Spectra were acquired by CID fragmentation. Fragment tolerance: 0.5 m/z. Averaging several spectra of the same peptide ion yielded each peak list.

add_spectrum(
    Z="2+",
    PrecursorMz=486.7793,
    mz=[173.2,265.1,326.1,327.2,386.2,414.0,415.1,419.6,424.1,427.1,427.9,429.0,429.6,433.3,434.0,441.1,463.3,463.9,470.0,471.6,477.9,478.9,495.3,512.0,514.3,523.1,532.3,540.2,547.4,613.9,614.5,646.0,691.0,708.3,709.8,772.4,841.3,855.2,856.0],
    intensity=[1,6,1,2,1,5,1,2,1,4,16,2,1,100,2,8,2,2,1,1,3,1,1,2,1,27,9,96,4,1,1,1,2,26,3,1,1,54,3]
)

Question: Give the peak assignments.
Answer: 265.1 -> y2, 433.3 -> y4, 441.1 -> b5, 477.9 -> parent-H2O(2+), 523.1 -> b6-NH3, 532.3 -> y5, 540.2 -> b6, 708.3 -> b8, 855.2 -> b9

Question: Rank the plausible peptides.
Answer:
1. IAAANVPAFV (very strong)